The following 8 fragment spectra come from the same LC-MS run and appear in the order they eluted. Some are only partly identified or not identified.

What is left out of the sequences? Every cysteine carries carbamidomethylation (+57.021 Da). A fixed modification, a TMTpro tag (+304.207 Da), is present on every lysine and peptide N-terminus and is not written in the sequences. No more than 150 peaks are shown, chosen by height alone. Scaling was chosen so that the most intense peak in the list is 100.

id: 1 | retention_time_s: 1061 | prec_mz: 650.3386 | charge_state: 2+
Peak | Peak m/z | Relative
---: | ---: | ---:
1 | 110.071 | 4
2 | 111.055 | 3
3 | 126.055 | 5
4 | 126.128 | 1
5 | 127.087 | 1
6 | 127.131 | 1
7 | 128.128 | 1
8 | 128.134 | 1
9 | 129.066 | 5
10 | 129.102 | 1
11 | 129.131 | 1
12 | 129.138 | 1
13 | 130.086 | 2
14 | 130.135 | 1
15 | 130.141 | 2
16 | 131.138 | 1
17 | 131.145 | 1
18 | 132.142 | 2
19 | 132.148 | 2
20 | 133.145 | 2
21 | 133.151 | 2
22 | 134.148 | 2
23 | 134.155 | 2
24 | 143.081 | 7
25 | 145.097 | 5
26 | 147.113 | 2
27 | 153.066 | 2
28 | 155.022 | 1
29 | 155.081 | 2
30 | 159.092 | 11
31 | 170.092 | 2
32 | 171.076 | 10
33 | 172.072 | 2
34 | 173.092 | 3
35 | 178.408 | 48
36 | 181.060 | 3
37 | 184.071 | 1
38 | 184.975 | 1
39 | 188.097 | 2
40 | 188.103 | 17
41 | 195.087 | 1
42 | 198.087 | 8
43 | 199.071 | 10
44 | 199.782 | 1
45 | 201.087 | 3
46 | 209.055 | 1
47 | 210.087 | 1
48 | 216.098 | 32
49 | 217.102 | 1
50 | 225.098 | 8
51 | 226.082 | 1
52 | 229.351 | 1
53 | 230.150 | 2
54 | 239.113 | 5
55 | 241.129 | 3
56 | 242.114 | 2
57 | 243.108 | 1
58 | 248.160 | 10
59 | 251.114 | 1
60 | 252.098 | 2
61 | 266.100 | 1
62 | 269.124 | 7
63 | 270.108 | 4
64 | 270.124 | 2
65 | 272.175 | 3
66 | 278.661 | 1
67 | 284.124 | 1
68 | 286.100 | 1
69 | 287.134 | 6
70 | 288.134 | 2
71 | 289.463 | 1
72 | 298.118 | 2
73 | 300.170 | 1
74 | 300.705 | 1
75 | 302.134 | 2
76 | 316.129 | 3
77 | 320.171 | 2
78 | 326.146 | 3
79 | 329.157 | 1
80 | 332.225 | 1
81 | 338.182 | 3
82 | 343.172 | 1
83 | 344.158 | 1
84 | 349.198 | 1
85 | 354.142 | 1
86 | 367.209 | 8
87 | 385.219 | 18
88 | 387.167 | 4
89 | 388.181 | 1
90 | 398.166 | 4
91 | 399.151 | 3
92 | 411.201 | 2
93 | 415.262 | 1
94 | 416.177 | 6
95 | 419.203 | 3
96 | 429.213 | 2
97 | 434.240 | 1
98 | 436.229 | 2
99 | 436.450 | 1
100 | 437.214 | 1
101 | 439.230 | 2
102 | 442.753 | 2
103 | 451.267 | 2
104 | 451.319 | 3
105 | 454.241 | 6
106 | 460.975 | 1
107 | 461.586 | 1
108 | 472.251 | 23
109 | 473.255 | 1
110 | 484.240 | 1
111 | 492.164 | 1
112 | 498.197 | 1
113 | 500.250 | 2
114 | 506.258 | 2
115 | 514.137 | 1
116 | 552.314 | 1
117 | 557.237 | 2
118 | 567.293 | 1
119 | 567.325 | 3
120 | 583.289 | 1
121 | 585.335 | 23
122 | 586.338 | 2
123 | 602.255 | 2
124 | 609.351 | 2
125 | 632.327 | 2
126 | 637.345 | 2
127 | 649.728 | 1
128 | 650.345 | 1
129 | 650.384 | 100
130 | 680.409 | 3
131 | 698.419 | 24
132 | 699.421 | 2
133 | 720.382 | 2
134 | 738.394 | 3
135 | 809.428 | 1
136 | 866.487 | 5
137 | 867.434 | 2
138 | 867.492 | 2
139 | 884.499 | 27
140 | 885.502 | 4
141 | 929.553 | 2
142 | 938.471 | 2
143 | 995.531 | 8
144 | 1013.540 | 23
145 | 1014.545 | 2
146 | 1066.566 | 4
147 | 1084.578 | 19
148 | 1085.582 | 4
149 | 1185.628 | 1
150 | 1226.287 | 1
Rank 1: no confident match
Neutral mass: 1298.663 Da

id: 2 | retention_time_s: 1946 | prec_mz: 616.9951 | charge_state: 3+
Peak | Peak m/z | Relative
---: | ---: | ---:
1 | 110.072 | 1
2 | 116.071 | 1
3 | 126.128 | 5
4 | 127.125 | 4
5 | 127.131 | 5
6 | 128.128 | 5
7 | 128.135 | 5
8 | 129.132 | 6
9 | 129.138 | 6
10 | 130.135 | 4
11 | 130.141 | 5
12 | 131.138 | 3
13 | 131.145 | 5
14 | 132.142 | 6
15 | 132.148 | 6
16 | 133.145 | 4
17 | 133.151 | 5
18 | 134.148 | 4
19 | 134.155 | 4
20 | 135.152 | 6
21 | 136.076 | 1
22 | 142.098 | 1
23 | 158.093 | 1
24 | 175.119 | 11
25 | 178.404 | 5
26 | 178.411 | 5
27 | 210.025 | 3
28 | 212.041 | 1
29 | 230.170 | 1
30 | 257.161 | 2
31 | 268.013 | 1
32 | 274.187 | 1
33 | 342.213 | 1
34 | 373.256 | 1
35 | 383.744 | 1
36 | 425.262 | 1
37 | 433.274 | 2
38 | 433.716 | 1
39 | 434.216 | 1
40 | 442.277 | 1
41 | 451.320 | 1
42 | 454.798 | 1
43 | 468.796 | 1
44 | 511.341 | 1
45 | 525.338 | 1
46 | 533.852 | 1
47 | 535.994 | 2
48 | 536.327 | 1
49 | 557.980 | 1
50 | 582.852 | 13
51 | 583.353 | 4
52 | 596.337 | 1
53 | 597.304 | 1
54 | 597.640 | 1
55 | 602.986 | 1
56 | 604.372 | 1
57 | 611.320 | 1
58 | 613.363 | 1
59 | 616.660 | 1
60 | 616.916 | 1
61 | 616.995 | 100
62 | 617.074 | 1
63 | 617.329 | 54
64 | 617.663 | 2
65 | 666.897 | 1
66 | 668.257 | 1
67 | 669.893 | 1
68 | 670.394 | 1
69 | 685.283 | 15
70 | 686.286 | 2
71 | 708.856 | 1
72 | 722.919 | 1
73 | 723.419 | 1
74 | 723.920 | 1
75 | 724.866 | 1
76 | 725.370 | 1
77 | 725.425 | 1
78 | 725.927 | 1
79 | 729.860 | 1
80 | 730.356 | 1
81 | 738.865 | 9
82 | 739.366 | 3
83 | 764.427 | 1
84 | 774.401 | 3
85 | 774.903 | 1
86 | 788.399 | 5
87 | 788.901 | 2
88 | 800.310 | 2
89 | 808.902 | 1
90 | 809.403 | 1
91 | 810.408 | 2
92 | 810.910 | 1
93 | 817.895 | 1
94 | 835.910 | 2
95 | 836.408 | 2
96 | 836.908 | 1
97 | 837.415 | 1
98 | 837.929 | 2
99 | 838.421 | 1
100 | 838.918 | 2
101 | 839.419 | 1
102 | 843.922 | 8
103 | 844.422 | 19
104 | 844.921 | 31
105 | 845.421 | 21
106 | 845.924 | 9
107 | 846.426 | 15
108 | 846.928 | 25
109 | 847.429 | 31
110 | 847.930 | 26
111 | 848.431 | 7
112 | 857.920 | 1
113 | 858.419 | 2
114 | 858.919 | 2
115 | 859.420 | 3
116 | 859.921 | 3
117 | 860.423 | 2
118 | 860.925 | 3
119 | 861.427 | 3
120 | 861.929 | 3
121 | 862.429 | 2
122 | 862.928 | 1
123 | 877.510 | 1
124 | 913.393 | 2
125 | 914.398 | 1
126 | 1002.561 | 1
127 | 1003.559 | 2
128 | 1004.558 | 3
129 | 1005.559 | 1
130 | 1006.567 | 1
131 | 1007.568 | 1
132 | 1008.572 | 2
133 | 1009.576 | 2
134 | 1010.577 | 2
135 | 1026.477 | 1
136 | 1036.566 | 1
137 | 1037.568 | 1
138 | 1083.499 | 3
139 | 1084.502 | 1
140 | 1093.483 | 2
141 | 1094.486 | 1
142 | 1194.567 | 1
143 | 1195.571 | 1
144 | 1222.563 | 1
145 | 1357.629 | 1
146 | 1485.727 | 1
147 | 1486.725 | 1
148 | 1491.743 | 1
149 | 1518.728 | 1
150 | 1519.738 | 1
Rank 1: unknown
Neutral mass: 1847.963 Da

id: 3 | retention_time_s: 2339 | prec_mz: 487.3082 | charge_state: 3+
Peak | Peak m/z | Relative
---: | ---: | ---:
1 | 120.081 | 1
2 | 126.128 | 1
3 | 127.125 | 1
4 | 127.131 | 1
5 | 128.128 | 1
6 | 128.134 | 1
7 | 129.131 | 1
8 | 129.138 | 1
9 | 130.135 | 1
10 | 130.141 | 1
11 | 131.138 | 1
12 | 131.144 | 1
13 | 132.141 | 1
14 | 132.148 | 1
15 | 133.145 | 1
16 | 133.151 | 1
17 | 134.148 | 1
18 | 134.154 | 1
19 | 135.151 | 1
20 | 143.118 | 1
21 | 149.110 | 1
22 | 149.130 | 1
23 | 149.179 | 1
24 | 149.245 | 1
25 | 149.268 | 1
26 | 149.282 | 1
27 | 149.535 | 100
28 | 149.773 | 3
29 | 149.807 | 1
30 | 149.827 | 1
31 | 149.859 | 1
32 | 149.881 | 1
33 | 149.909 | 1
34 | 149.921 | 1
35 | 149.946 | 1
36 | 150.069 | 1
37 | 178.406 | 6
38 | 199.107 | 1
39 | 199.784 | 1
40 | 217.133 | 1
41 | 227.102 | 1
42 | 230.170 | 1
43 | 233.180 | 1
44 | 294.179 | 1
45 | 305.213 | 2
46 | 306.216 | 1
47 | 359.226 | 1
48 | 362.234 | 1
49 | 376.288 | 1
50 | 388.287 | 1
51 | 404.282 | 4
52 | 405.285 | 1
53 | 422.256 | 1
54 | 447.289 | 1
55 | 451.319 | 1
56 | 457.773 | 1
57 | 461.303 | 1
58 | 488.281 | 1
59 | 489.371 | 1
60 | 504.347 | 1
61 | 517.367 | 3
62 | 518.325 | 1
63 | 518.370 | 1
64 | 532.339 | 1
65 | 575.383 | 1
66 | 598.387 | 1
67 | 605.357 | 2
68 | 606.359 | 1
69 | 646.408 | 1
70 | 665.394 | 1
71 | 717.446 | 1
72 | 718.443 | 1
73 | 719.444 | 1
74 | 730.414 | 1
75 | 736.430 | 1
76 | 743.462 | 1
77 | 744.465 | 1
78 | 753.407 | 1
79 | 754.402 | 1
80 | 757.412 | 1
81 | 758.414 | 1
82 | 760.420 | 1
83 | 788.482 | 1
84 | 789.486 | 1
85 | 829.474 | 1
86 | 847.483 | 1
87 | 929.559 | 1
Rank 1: unassigned
Neutral mass: 1458.903 Da

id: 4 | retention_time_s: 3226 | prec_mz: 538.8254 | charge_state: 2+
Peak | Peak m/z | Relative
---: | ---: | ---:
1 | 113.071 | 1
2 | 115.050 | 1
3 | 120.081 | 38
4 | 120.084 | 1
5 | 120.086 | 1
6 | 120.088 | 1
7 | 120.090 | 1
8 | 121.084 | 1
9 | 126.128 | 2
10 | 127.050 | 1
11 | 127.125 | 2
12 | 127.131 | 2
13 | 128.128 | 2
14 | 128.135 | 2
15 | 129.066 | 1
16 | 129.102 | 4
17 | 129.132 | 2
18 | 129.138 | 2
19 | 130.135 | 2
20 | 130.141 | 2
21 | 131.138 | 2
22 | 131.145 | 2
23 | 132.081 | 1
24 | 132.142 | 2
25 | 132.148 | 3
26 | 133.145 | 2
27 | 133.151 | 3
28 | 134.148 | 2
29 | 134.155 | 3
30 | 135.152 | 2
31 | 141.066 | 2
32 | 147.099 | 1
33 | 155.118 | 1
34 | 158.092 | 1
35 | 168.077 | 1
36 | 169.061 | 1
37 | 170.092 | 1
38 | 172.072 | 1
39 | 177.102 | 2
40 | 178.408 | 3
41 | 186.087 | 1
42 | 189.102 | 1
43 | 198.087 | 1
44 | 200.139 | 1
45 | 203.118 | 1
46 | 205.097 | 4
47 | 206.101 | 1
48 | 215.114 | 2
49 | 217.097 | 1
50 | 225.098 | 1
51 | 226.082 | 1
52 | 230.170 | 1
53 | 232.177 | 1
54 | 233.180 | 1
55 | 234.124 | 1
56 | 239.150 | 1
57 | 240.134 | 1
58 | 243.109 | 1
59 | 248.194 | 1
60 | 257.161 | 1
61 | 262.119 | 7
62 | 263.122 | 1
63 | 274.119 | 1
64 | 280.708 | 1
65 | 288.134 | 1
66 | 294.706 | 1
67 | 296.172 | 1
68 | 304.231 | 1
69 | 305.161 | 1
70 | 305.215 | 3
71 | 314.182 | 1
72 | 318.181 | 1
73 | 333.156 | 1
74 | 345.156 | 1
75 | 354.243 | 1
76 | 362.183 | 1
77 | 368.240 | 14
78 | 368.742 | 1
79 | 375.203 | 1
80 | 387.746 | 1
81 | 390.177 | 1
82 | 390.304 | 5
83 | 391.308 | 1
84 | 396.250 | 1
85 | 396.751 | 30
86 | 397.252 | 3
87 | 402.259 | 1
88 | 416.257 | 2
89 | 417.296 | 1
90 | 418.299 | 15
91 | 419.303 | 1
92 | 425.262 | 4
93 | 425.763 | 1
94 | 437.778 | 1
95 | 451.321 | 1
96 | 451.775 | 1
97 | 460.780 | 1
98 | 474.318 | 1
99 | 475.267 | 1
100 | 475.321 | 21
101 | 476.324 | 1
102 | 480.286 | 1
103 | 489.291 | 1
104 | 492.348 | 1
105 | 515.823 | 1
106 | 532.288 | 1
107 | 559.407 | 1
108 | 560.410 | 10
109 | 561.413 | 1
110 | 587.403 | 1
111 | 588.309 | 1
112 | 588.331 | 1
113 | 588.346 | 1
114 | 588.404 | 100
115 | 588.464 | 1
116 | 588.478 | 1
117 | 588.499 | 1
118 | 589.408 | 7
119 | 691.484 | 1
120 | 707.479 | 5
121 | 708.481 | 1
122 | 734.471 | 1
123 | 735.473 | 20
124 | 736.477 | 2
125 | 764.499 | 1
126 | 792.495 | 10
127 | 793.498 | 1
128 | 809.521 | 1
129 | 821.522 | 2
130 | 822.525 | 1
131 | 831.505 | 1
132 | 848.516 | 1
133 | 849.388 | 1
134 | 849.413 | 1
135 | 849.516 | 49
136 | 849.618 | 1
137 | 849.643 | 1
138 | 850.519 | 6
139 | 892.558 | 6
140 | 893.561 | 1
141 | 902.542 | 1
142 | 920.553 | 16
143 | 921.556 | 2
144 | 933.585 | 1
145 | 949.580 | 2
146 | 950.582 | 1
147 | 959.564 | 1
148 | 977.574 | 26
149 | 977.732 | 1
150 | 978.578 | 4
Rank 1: not identified
Neutral mass: 1075.636 Da

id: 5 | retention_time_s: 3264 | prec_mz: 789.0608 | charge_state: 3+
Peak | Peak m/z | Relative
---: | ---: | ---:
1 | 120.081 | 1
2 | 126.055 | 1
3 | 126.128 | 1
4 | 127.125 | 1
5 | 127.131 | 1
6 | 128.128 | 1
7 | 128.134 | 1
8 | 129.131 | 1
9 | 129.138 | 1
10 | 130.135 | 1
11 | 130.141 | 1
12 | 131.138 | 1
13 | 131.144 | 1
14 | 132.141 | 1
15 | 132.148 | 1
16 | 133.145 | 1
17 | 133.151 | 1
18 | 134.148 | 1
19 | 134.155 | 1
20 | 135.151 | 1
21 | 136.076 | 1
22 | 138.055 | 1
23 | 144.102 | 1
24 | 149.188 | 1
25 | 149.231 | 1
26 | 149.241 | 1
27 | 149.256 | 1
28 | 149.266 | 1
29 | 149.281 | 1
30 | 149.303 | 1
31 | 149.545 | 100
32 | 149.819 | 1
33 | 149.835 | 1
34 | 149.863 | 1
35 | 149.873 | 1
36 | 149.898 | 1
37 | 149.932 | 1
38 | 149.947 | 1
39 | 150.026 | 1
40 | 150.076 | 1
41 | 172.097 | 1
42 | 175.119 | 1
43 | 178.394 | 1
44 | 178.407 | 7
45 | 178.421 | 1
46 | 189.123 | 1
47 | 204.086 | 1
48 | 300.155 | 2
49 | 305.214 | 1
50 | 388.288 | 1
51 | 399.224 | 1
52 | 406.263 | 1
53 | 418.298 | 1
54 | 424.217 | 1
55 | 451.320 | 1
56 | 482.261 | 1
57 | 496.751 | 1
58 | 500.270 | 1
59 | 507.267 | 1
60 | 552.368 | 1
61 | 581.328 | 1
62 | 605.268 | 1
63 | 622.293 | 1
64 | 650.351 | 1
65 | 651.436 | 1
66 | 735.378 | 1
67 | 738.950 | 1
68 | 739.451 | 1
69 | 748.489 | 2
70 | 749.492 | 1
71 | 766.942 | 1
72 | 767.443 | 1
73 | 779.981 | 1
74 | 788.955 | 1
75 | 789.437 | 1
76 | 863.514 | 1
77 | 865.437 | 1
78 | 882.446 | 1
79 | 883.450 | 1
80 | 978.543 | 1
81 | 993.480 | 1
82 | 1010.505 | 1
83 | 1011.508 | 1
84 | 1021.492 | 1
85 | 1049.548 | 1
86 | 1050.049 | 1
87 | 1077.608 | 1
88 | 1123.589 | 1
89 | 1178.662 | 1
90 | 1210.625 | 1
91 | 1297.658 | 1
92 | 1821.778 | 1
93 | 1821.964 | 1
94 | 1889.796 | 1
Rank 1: not identified
Neutral mass: 2364.161 Da

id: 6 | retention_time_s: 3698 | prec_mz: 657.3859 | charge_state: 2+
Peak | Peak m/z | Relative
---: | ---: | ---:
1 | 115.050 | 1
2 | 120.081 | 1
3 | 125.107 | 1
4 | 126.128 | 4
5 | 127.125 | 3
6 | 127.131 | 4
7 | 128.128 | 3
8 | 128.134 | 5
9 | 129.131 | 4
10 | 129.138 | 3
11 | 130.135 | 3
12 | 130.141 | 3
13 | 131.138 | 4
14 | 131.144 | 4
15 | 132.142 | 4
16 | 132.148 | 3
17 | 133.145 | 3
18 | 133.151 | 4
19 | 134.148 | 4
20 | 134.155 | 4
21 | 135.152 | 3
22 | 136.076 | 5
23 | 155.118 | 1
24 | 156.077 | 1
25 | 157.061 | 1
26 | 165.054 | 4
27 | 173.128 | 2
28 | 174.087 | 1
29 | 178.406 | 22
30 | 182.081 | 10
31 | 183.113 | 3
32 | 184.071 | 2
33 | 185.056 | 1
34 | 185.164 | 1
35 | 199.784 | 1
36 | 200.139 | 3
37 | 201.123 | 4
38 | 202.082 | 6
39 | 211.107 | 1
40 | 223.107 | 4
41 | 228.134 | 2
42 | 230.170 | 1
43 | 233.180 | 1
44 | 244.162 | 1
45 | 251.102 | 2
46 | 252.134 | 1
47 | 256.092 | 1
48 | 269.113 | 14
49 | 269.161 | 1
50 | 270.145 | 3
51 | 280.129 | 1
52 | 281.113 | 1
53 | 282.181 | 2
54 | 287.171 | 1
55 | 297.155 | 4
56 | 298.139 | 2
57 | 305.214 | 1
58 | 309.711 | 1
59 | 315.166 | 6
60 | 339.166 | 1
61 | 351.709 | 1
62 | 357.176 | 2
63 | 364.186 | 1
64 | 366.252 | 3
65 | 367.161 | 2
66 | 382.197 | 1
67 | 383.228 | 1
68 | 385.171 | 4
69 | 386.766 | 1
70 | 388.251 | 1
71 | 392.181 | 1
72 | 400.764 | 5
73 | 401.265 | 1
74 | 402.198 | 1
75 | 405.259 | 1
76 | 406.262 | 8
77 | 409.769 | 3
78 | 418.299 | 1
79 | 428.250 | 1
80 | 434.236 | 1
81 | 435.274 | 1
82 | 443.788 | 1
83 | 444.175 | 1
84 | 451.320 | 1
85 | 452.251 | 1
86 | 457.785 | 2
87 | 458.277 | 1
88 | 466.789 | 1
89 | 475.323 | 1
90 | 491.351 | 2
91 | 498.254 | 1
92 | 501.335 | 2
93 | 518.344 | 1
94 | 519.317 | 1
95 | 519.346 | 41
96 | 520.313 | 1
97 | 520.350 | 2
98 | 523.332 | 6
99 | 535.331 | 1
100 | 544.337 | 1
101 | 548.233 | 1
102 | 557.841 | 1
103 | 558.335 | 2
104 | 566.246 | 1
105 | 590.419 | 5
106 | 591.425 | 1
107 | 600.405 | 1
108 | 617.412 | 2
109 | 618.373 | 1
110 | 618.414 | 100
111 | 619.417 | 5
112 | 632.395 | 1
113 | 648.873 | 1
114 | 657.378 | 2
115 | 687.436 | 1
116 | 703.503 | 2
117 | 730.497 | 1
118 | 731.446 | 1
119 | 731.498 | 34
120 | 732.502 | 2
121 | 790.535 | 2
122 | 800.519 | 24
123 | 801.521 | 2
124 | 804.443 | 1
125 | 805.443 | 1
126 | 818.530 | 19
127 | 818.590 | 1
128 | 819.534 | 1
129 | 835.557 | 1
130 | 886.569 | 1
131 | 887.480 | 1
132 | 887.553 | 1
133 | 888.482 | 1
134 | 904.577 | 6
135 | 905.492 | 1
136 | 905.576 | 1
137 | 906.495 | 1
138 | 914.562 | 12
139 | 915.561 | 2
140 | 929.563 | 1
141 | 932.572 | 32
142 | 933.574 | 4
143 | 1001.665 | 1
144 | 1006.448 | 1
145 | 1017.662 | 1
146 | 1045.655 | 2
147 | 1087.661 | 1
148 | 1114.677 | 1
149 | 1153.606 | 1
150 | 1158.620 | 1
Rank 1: no confident match
Neutral mass: 1312.757 Da

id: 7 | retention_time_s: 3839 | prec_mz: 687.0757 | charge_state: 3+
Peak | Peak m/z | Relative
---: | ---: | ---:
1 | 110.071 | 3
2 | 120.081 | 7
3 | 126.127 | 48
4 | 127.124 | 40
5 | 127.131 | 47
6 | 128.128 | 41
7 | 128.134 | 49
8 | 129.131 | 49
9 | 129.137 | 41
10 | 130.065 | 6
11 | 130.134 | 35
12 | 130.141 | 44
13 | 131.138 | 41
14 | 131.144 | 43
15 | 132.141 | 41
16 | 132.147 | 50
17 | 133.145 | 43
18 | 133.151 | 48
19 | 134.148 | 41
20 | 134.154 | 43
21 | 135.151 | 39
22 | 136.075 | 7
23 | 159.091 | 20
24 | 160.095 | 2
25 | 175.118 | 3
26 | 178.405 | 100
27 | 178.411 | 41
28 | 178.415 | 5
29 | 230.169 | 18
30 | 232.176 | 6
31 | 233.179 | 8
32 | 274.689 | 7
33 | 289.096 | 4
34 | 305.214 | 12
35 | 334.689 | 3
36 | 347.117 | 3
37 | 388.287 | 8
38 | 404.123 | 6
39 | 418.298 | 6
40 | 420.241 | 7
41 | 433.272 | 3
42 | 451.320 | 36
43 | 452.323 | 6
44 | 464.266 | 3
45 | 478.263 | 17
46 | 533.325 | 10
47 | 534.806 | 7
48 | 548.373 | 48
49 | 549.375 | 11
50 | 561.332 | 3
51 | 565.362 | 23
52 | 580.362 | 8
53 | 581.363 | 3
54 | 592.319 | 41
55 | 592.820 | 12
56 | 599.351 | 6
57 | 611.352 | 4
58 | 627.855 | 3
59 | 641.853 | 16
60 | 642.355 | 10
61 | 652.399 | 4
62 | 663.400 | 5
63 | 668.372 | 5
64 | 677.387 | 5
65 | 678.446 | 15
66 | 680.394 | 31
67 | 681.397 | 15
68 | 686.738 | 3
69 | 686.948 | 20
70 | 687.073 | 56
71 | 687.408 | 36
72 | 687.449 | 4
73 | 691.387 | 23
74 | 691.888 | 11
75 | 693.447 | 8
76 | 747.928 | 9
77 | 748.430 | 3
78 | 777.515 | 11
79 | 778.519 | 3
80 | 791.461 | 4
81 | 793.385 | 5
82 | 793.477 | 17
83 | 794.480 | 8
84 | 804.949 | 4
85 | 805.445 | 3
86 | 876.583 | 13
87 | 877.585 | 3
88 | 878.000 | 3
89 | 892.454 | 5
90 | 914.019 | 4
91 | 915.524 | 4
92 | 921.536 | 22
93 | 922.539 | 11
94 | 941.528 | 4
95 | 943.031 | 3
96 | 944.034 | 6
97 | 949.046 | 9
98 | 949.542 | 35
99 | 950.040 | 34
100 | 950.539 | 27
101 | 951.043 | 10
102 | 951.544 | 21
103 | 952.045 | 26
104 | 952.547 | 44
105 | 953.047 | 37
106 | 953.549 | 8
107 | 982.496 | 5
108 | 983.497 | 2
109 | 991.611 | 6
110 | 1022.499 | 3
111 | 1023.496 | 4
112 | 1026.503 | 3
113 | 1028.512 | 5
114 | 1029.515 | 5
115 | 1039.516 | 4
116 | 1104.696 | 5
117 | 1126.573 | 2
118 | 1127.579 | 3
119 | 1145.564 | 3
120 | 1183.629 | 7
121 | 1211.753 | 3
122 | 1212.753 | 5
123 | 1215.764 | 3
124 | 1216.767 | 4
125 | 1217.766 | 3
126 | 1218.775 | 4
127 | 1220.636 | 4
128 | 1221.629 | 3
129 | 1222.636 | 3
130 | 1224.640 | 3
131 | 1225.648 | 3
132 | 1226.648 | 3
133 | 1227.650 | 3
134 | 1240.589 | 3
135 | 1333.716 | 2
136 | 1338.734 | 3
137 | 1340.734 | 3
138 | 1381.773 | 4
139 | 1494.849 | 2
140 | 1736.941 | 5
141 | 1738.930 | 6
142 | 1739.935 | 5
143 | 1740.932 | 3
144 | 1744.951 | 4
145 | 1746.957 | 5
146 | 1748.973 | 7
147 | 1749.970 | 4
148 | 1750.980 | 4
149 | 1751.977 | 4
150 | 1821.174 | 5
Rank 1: unidentified
Neutral mass: 2058.205 Da

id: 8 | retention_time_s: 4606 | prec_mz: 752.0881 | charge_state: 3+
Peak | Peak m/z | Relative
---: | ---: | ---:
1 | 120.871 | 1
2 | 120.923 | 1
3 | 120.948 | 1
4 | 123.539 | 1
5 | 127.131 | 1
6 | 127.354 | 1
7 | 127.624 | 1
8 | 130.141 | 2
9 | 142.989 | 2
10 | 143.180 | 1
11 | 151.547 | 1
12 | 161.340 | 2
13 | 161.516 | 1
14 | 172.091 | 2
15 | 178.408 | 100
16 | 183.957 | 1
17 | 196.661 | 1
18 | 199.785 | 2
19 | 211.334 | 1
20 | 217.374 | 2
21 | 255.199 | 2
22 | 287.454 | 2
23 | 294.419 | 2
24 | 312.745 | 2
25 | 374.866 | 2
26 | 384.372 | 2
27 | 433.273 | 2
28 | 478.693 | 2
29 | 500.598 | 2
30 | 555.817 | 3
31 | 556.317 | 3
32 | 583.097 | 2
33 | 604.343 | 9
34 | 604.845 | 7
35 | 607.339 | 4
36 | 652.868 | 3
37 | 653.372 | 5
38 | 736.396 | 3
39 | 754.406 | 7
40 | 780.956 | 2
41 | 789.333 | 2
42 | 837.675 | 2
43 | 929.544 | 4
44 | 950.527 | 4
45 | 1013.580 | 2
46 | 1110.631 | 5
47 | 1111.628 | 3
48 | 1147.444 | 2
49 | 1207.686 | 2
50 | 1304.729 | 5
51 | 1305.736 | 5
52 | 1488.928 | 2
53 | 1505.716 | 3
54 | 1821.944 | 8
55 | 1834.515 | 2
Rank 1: GASSFPVPPPGAQGVAELLR (probable)
Calculated mass: 2253.2442 Da | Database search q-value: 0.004 | Protein match: Malonyl-CoA-acyl carrier protein transacylase, mitochondrial (MCAT, Q8IVS2) | Neutral mass: 2253.242 Da | Residues whose order the peaks leave open: G1-A2, P6-V7, G11-R20
Fragment annotation:
1013.580: y10
1110.631: y11
555.817: y11^2
1207.686: y12
604.343: y12^2
1304.729: y13
652.868: y13^2
433.273: b2
607.339: b4
754.406: b5
950.527: b7
736.396: b5-H2O
127.131: reporter ion
130.141: reporter ion
556.317: y11^2 13C
604.845: y12^2 13C
653.372: y13^2 13C
1111.628: y11 13C
1305.736: y13 13C

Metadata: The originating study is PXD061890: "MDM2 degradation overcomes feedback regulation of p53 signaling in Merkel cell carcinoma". The sample was taken from Homo sapiens. Peptides were produced with trypsin as the protease. Run on Orbitrap Fusion Lumos, fragmented with HCD.